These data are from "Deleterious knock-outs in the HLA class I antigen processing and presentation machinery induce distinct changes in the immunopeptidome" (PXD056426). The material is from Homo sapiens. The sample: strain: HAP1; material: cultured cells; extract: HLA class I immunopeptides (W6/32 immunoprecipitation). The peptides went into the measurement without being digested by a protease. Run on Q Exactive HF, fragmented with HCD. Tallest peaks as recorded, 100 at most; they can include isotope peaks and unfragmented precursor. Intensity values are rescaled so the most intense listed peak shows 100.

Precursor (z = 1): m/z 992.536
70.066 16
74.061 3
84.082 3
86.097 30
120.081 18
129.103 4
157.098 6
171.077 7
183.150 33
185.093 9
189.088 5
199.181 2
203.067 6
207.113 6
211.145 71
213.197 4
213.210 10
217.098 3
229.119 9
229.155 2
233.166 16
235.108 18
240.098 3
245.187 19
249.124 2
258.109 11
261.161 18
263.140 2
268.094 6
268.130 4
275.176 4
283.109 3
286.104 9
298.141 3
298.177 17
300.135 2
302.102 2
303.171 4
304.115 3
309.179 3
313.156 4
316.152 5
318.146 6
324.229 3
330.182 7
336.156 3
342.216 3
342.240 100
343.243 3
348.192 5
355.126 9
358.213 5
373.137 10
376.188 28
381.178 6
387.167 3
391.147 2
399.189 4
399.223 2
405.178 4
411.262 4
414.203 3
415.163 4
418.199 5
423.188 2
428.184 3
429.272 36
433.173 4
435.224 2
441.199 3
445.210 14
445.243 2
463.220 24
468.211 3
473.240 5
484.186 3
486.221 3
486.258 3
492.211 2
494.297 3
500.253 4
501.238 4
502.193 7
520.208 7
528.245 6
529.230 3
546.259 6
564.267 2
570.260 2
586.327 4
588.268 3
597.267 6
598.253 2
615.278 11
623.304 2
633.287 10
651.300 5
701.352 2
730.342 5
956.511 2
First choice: FLDSTSPLL [99%]
Modifications: none
Formula: C46H73N9O15
Calculated mass: 991.5226 Da
Backbone bonds with an ion: 6 of 8
Protein match: Proteasome adapter and scaffold protein ECM29 (ECPAS, Q5VYK3)
Residues: 801-809
Measured neutral mass: 991.529 Da
Peaks accounted for: [(342.240, "y3"), (211.145, "int. PL"), (429.272, "y4"), (183.150, "int. PL-CO"), (86.097, "Imm-L/I"), (376.188, "b3"), (463.220, "b4"), (245.187, "y2"), (261.161, "b2"), (120.081, "Imm-F"), (298.177, "int. SPL"), (233.166, "a2"), (70.066, "Imm-P"), (445.210, "b4-H2O"), (633.287, "b6-H2O"), (185.093, "int. SP"), (286.104, "int. DST-H2O"), (229.119, "int. LD"), (171.077, "int. ST-H2O"), (203.067, "int. DS"), (157.098, "int. SP-CO"), (546.259, "b5-H2O"), (348.192, "a3"), (651.300, "b6"), (189.088, "int. ST"), (316.152, "int. LDS"), (730.342, "b7-H2O"), (411.262, "y4-H2O"), (74.061, "Imm-T"), (304.115, "int. DST"), (324.229, "y3-H2O"), (343.243, "y3 isotope"), (298.141, "int. LDS-H2O"), (564.267, "b5"), (391.147, "int. DSTS"), (623.304, "a6"), (399.223, "int. TSPL"), (435.224, "a4")]